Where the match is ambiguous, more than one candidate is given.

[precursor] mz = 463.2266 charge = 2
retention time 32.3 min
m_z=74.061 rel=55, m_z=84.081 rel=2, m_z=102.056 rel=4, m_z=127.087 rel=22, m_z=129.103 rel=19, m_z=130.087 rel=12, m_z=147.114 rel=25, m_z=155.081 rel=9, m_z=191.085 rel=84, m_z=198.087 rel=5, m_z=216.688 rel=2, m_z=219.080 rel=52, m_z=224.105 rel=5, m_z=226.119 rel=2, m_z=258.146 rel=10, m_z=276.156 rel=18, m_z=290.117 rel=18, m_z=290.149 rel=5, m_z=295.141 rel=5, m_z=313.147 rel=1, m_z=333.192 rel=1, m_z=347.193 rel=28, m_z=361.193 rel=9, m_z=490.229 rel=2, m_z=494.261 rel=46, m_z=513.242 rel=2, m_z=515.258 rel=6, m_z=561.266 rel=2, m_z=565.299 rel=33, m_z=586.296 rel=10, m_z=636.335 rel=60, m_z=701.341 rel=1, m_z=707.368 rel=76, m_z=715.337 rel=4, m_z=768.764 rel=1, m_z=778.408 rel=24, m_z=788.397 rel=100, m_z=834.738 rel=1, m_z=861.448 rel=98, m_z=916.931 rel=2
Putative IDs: {"M[Oxidation]AAAAFAEK": "99%"}
Mods: oxidation on M1 | Chemical formula: C40H64N10O13S | Theoretical neutral mass: 924.4375 Da | Matched intensity: 63% | Cleavages seen: 8 of 8 | Measured neutral mass: 924.439 Da
Peak assignments:
84.081 → imm K-NH3
102.056 → imm E
129.103 → y1-H2O
130.087 → y1-NH3
147.114 → y1
155.081 → b2-CH4SO
191.085 → a2
219.080 → b2
226.119 → b3-CH4SO
258.146 → y2-H2O
276.156 → y2
290.117 → b3
290.149 → int(AAF)
347.193 → y3
494.261 → y4
515.258 → b6-CH4SO
565.299 → y5
586.296 → b7-CH4SO
636.335 → y6
707.368 → y7
715.337 → b8-CH4SO
778.408 → y8

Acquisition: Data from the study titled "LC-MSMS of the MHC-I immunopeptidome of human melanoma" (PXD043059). Sample: Homo sapiens. Sample details: extract: MHC class I immunoprecipitated peptides. No digest: the peptides were measured without adding a protease. What were the spectra measured on? orbitrap.